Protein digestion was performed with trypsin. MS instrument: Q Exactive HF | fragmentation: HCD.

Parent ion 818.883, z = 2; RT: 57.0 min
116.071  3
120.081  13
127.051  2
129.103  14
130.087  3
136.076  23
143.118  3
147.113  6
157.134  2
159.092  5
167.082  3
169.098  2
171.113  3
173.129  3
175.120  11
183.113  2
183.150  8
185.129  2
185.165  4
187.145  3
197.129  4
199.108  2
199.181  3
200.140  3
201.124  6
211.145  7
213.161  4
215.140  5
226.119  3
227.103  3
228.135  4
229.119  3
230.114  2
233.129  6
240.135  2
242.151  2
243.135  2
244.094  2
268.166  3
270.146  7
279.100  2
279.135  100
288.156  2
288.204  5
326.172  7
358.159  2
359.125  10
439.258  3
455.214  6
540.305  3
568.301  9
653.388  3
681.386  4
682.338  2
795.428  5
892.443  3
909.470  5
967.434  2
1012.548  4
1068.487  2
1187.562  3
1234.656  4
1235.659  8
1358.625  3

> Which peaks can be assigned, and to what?
y2 +PY (279.135), b2 +LP (211.145), b4 +LD (439.258), b5 +E (568.301), b6 +L (681.386), b7 +N (795.428), b8 +N (909.470), b10 +YD (1187.562), b12 +GN (1358.625), b8-17 (892.443), a2 (183.150), a5 (540.305), a6 (653.388), internal LN-28 (200.140), internal LD-28 (201.124), internal EL-28 (215.140), internal LN (228.135), internal LD (229.119), internal EL (243.135), internal YD (279.100), internal PLD (326.172), internal LDE (358.159), internal PLDE (455.214), imm. Y (136.076)

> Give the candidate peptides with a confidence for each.
LPLDELNNYDGNPY - 99%

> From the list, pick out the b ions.
b2, b4, b5, b6, b7, b8, b10 and b12.

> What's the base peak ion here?
m/z 279.135, ion y2, the last 2 residues (PY), charge 1+.

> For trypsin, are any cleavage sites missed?
None.

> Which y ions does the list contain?
y2.